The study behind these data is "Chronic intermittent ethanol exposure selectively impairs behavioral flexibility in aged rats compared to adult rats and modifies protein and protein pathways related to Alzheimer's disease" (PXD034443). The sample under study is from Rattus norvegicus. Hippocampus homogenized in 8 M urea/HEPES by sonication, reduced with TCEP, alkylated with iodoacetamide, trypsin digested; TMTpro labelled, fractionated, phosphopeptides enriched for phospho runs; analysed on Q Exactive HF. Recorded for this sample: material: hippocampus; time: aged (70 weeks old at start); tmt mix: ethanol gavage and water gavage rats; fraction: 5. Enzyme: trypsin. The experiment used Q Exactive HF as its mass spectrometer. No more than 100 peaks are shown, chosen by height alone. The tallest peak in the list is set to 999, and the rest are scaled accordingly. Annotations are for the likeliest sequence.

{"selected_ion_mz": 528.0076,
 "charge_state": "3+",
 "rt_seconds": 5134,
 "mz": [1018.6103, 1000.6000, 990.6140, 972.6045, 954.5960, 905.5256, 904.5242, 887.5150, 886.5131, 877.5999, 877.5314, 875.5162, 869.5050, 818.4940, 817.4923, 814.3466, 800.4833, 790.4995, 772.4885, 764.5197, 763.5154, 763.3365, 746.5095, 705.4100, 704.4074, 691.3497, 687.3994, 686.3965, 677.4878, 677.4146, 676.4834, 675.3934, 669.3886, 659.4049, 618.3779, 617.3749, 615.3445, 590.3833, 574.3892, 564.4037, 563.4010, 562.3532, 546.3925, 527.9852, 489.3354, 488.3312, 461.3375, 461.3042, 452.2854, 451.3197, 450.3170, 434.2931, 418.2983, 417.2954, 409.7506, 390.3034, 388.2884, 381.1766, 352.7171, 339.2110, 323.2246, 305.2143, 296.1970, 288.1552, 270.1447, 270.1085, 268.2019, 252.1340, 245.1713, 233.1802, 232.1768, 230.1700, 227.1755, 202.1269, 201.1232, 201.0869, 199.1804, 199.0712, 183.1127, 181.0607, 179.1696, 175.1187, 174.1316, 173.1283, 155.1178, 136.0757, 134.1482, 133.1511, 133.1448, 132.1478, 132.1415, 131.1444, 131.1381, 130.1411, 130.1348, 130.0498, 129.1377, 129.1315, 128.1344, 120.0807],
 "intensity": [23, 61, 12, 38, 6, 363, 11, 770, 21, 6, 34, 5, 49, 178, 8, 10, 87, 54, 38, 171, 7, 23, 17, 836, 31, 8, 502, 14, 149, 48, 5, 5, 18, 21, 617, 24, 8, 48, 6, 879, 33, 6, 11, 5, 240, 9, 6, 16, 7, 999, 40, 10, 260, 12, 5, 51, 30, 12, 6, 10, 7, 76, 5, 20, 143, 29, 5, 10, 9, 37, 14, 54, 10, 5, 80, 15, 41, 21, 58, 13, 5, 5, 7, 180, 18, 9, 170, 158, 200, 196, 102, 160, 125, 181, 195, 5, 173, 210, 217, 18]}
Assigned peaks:
- 451.3197: y1
- 564.4037: y2
- 677.4878: y3
- 764.5197: y4
- 877.5999: y5
- 418.2983: b1
- 489.3354: b2
- 618.3779: b3
- 705.4100: b4
- 818.4940: b5
- 905.5256: b6
- 1018.6103: b7
- 434.2931: y1-NH3
- 546.3925: y2-H2O
- 746.5095: y4-H2O
- 687.3994: b4-H2O
- 800.4833: b5-H2O
- 887.5150: b6-H2O
- 1000.6000: b7-H2O
- 390.3034: a1
- 461.3375: a2
- 590.3833: a3
- 677.4146: a4
- 790.4995: a5
- 877.5314: a6
- 990.6140: a7
- 173.1283: int SL-CO
- 183.1127: int SL-H2O
- 199.1804: int LL-CO
- 201.0869: int AE
- 201.1232: int SL
- 227.1755: int LL
- 270.1447: int SLS-H2O
- 288.1552: int SLS
- 305.2143: tag ion
- 128.1344: reporter ion
- 129.1315: reporter ion
- 129.1377: reporter ion
- 130.1348: reporter ion
- 130.1411: reporter ion
- 131.1381: reporter ion
- 131.1444: reporter ion
- 132.1415: reporter ion
- 132.1478: reporter ion
- 133.1448: reporter ion
- 133.1511: reporter ion
- 134.1482: reporter ion
- 174.1316: int SL-CO iso1
- 202.1269: int SL iso1
Proposed sequence: (tmtpro)-IAESLSLLK(tmtpro) (99%)
Chemical formula: C60[13C]14H130N12[15N]4O20
Monoisotopic mass: 1580.9998 Da
Precursor error: +0.7 ppm
Matched intensity: 92%
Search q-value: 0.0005
Protein: Dynamin-like GTPase OPA1, mitochondrial (Opa1, Q2TA68)
Taxon: Rattus norvegicus
Measured neutral mass: 1581.001 Da
Order not fixed by the main ion series: none